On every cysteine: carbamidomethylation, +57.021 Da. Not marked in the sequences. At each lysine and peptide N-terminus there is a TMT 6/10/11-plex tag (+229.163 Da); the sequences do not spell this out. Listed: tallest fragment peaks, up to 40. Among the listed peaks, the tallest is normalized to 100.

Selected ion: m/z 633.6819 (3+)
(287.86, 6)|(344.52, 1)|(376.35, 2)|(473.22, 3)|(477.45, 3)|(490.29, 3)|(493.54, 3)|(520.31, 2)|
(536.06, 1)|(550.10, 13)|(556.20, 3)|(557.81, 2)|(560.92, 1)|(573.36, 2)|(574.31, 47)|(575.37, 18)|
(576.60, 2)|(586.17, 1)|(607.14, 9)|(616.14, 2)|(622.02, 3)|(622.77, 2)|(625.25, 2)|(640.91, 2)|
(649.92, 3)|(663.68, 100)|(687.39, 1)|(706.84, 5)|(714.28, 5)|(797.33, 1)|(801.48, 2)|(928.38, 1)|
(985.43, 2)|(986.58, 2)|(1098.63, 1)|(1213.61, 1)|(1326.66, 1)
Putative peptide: YPCFMGINIPTK
Assignment confidence: 0.99
Molecular formula: C82[13C]8H141N17[15N]2O21S2 | Calculated monoisotopic mass: 1898.0200 Da | Protein match: Amidophosphoribosyltransferase (PPAT, Q06203) | Protein's organism: Homo sapiens | Neutral mass: 1898.024 Da
What each peak is: 287.86 -> y(3)^2, 376.35 -> y(1), 490.29 -> b(2), 493.54 -> b(6)^2, 550.10 -> b(7)^2, 556.20 -> y(3)-18, 574.31 -> y(3), 575.37 -> y(3)+i, 607.14 -> b(8)^2, 663.68 -> b(9)^2, 985.43 -> b(6)

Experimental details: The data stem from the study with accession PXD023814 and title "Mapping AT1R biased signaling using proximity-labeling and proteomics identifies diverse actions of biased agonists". Species sampled: Homo sapiens. Recorded for this sample: material: cells (streptavidin-enriched proximity-labeled proteins); genotype: doxycycline-inducible AT1R-APEX overexpression; extract: biotin-streptavidin enrichment; method: TMT multiplexed labeling, Orbitrap. Proteins were cut into peptides with trypsin. Fragmented by CID. Fragment tolerance: 0.5 m/z.